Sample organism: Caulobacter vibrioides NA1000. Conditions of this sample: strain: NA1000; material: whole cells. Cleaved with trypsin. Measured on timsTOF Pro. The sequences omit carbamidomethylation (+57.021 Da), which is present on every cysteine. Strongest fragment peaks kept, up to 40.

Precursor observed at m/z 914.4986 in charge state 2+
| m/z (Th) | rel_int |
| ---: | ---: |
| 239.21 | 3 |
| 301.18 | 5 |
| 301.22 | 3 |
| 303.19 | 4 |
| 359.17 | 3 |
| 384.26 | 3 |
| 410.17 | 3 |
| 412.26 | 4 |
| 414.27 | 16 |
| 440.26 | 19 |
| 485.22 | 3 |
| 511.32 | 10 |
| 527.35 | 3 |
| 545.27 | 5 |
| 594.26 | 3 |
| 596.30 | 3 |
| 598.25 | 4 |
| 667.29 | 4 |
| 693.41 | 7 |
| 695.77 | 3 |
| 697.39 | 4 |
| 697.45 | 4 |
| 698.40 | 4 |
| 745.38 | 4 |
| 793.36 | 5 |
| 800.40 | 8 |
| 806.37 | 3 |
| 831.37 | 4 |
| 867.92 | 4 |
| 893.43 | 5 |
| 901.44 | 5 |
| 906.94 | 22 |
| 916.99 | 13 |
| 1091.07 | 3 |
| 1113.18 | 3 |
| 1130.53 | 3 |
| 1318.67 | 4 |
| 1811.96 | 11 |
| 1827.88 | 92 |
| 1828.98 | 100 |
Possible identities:
1. VIAQVGETMSDGLILPGK | 60%
2. VIAQVGETMSDGLLLPGK | 30%
Precursor neutral mass: 1826.983 Da
Peaks accounted for, assuming the first: 384.26 [a4], 412.26 [b4], 414.27 [y4], 511.32 [b5], 527.35 [y5], 697.39 [b7], 697.45 [y7]